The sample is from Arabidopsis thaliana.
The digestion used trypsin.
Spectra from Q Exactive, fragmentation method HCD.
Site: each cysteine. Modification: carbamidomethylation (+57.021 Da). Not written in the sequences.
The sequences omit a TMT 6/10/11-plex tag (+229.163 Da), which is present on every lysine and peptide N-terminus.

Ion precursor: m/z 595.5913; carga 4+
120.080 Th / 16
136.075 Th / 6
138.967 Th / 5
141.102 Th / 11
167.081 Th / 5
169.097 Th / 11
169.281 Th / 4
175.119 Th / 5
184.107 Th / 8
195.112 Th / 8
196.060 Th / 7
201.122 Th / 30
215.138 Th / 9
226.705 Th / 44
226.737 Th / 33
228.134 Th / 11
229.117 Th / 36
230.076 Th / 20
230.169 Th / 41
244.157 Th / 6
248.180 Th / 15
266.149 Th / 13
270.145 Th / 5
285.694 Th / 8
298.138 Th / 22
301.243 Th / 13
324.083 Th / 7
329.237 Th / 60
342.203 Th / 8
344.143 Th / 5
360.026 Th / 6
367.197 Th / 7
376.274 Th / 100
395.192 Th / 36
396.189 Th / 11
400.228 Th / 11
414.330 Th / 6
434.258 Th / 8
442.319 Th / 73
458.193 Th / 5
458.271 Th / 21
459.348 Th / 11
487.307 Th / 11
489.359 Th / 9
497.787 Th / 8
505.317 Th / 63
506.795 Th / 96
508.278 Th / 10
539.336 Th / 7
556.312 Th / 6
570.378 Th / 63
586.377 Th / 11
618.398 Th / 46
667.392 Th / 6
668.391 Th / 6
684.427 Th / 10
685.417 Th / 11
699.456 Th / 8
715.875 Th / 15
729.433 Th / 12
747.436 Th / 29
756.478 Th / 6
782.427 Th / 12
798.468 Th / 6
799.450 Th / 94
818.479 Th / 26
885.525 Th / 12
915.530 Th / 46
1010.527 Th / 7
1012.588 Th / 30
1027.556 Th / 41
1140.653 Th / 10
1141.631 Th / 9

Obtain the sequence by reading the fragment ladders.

With a charge of 4+, the precursor at m/z 595.5913 amounts to 2378.336 Da as a neutral molecule.

y series read C-terminus first; origin at water plus a proton (19.018):
y1 376.274: +357.256 = K(+229.16)
y2 505.317: +129.043 = E
y3 618.398: +113.081 = L/I
y4 747.436: +129.038 = E
y5 818.479: +71.043 = A
y6 915.530: +97.051 = P
y7 1012.588: +97.058 = P
Intact peptide (MH+) less the final y ion: 1366.76 = an unresolved gap

Reading the b ions from the N-terminus, with a proton (1.007) as the start:
b1 329.237: +328.230 = V with the terminal +229.16
b2 442.319: +113.082 = L/I
b3 570.378: +128.059 = Q
b4 684.427: +114.049 = N
b5 799.450: +115.023 = D
b7 1027.556: +228.106 = a gap (could be D + L/I, or E + V, or M + P, in either order)
b8 1140.653: +113.097 = L/I

The complement of y 1012.588 lies 227.11 from b 1140.653: a gap (could be L/I + N, or Q + V, in either order)

Together the steps give VLQND(228.106 Da)L(227.11 Da)PPAELEK, with each open stretch written as its mass. I and L are not distinguished.

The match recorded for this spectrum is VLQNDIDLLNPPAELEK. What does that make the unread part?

228.106: ID, 228.111 by calculation
227.11: LN, 227.127 by calculation
Whole peptide: calculated 2378.346 Da, measured 2378.336.

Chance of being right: 0.99
Peak labels: [(141.10, "internal PA-CO"), (169.10, "internal PA"), (195.11, "internal PP"), (201.12, "internal DI-CO"), (228.13, "internal LN"), (229.12, "internal DI"), (230.08, "internal ND"), (230.17, "cleaved tag"), (244.16, "y2-H2O²⁺"), (266.15, "internal PPA"), (298.14, "internal PAE"), (301.24, "a1"), (329.24, "b1"), (342.20, "internal IDL"), (344.14, "internal DID"), (376.27, "y1"), (395.19, "internal PPAE"), (396.19, "internal PPAE iso1"), (414.33, "a2"), (442.32, "b2"), (458.19, "internal NDID"), (458.27, "y6²⁺"), (487.31, "y2-H2O"), (497.79, "y7-H2O²⁺"), (505.32, "y2"), (506.80, "y7²⁺"), (508.28, "internal PPAEL"), (570.38, "b3"), (618.40, "y3"), (667.39, "b4-NH3"), (668.39, "y10-NH3²⁺"), (684.43, "b4"), (729.43, "y4-H2O"), (747.44, "y4"), (782.43, "b5-NH3"), (799.45, "b5"), (818.48, "y5"), (915.53, "y6"), (1010.53, "b7-NH3"), (1012.59, "y7"), (1027.56, "b7"), (1140.65, "b8")]